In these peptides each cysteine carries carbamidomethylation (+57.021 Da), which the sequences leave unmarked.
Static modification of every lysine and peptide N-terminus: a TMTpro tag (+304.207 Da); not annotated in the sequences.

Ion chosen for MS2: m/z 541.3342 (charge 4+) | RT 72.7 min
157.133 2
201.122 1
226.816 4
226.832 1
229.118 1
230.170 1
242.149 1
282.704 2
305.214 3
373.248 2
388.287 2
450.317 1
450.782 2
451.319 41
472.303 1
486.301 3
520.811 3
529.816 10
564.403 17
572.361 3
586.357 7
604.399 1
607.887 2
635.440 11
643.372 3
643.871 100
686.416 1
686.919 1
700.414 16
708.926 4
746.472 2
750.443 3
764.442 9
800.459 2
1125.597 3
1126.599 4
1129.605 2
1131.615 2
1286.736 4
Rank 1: TRPIQASLDLQALK
Est. probability: 0.99
Could also be: n/a
Modified residues: only the fixed ones
Molecular formula: C84[13C]14H170N22[15N]4O27
Precursor mass error: -0.1 ppm
Share of listed intensity explained: 84%
Bond coverage: 9 of 13
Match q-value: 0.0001
Observed mass: 2161.308 Da
Fragment annotation: 201.122 is internal SL, 229.118 is internal LD, 242.149 is internal IQ, 282.704 is y2^2, 305.214 is tag ion, 450.782 is b5^2, 451.319 is y1, 486.301 is b6^2, 520.811 is b7-H2O^2, 529.816 is b7^2, 564.403 is y2, 586.357 is b8^2, 635.440 is y3, 643.871 is b9^2, 700.414 is b10^2, 746.472 is y4-NH3, 764.442 is b11^2, 1286.736 is b9

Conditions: The digestion used trypsin. The data come from Orbitrap Fusion Lumos.